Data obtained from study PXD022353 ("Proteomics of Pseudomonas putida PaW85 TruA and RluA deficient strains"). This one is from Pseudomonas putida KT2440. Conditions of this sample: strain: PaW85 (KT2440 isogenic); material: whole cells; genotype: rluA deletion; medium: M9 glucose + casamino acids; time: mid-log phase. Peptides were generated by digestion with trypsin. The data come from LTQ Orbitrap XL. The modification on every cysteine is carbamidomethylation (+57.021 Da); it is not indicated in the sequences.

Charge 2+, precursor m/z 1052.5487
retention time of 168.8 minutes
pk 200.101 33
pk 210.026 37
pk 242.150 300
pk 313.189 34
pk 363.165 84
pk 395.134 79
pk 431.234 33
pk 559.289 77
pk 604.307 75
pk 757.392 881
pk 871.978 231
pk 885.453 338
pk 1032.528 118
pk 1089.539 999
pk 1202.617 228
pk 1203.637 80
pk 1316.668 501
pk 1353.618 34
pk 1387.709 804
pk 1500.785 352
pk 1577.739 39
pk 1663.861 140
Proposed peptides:
- LQAQYLANLGFQPTGAQQR, 0.99
PTMs: none
Monoisotopic mass: 2103.0861 Da
Error: -1.6 ppm
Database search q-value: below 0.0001
Taxon: Pseudomonas putida
Peak labels:
200.101  internal QA
242.150  b2
313.189  b3
363.165  internal AQY
431.234  y3
559.289  y5
604.307  b5
757.392  y7
885.453  y8
1032.528  y9
1089.539  y10
1202.617  y11
1316.668  y12
1387.709  y13
1500.785  y14
1663.861  y15